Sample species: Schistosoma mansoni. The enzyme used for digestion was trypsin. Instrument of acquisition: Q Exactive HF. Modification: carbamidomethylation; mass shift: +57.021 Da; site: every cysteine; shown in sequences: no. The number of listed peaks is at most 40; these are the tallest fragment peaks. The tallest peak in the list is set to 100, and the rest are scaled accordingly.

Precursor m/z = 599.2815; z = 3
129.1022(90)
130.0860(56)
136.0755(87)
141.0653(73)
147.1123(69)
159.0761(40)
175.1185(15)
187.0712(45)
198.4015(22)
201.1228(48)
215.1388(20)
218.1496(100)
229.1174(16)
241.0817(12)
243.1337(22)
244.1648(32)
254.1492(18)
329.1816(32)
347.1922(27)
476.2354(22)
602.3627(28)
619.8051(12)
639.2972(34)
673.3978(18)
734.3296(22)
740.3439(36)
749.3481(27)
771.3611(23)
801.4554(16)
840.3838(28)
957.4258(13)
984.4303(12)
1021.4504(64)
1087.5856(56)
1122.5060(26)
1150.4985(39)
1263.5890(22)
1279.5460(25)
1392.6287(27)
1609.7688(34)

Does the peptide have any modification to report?
No, none.

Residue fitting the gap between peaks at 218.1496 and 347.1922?
The distance between the peaks is 129.0426, which fits the residue mass of glutamate (E), 129.0426.

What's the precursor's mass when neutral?
1794.823 Da, obtained as 3 × (m/z − 1.00728).

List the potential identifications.
ADLEEQRDVTYEEAK (prob. 99%)

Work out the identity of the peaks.
y_1 = 147.1123, y_2 = 218.1496, y_3 = 347.1922, y_4 = 476.2354, y_5 = 639.2972, y_6 = 740.3439, y_10^2 = 619.8051, y_13 = 1609.7688, b_2 = 187.0712, b_8 = 957.4258, y_1-H2O = 129.1022, y_1-NH3 = 130.0860, y_2-NH3 = 201.1228, y_3-H2O = 329.1816, a_2 = 159.0761, internal LE-CO = 215.1388, internal DL = 229.1174, internal LE = 243.1337, imm(Y) = 136.0755